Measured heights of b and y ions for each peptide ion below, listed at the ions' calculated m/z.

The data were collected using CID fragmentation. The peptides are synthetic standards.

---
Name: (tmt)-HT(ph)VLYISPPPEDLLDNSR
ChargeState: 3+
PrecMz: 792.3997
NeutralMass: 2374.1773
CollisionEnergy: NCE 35
ions:
  376.194: 50  # y3
  380.701: 20  # b4 2+
  462.233: 70  # b5 2+
  491.221: 20  # y4
  518.775: 40  # b6 2+
  529.759: 30  # y9 2+
  548.243: 20  # b2
  562.291: 40  # b7 2+
  578.286: 100  # y10 2+
  604.305: 30  # y5
  610.818: 40  # b8 2+
  626.812: 1000  # y11 2+
  647.312: 30  # b3
  659.344: 20  # b9 2+
  670.328: 200  # y12 2+
  707.870: 20  # b10 2+
  717.389: 40  # y6
  726.870: 20  # y13 2+
  760.396: 220  # b4
  772.392: 30  # b11 2+
  808.402: 10  # y14 2+
  829.905: 40  # b12 2+
  832.416: 20  # y7
  864.944: 20  # y15 2+
  886.447: 40  # b13 2+
  914.478: 20  # y16 2+
  923.459: 70  # b5
  942.989: 30  # b14 2+
  1000.503: 20  # b15 2+
  1036.543: 80  # b6
  1057.524: 20  # b16 2+
  1058.511: 30  # y9
  1101.040: 20  # b17 2+
  1123.575: 80  # b7
  1155.564: 80  # y10
  1252.617: 120  # y11
  1339.649: 40  # y12

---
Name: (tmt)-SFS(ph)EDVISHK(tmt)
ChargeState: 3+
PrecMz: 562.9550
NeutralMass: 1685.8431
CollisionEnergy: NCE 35
ions:
  188.642: 20  # y1 2+
  257.171: 310  # y2 2+
  300.687: 550  # y3 2+
  317.202: 50  # b1
  357.229: 380  # y4 2+
  376.276: 830  # y1
  406.763: 710  # y5 2+
  464.271: 280  # b2
  513.335: 1000  # y2
  528.798: 440  # y7 2+
  600.367: 760  # y3
  612.297: 70  # y8 2+
  631.269: 90  # b3
  656.295: 140  # b9 2+
  685.831: 40  # y9 2+
  713.451: 140  # y4
  760.312: 50  # b4
  875.339: 380  # b5
  974.407: 300  # b6
  1087.491: 80  # b7
  1174.523: 10  # b8

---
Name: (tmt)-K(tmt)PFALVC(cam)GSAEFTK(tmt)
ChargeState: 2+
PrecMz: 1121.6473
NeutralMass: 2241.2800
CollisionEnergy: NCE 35
ions:
  376.276: 60  # y1
  477.323: 80  # y2
  587.428: 900  # b1
  624.392: 200  # y3
  637.888: 20  # b7 2+
  666.399: 10  # b8 2+
  684.481: 10  # b2
  709.915: 20  # b9 2+
  745.434: 30  # b10 2+
  753.434: 90  # y4
  809.955: 60  # b11 2+
  824.472: 70  # y5
  828.437: 20  # y13 2+
  831.549: 60  # b3
  883.489: 40  # b12 2+
  902.586: 180  # b4
  911.504: 60  # y6
  934.013: 60  # b13 2+
  968.525: 170  # y7
  1015.670: 280  # b5
  1128.556: 100  # y8
  1227.624: 180  # y9
  1274.770: 40  # b7
  1331.791: 50  # b8
  1340.708: 140  # y10
  1411.745: 80  # y11
  1418.823: 40  # b9
  1489.860: 50  # b10
  1558.814: 10  # y12
  1618.903: 120  # b11
  1655.866: 1000  # y13
  1765.971: 20  # b12
  1867.019: 50  # b13

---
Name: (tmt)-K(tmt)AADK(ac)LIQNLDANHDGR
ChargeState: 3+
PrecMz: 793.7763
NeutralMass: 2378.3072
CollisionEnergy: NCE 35
ions:
  232.140: 100  # y2
  294.218: 10  # b1 2+
  299.638: 20  # y5 2+
  329.736: 60  # b2 2+
  347.167: 70  # y3
  365.255: 30  # b3 2+
  392.670: 20  # y7 2+
  422.768: 590  # b4 2+
  449.212: 150  # y8 2+
  484.226: 100  # y4
  506.234: 40  # y9 2+
  507.821: 630  # b5 2+
  564.363: 1000  # b6 2+
  570.263: 60  # y10 2+
  587.428: 60  # b1
  598.269: 150  # y5
  620.905: 920  # b7 2+
  626.805: 150  # y11 2+
  658.465: 100  # b2
  669.306: 430  # y6
  683.347: 50  # y12 2+
  684.934: 660  # b8 2+
  729.502: 370  # b3
  741.956: 670  # b9 2+
  768.400: 240  # y13 2+
  784.333: 940  # y7
  798.498: 60  # b10 2+
  825.913: 20  # y14 2+
  844.529: 190  # b4
  856.011: 800  # b11 2+
  861.432: 140  # y15 2+
  891.530: 120  # b12 2+
  896.950: 40  # y16 2+
  897.417: 180  # y8
  948.551: 200  # b13 2+
  1011.460: 340  # y9
  1014.635: 140  # b5
  1017.081: 150  # b14 2+
  1074.594: 930  # b15 2+
  1103.105: 140  # b16 2+
  1127.719: 110  # b6
  1139.519: 210  # y10
  1240.803: 160  # b7
  1252.603: 120  # y11
  1365.687: 50  # y12
  1368.861: 70  # b8
  1482.904: 20  # b9
  1535.792: 90  # y13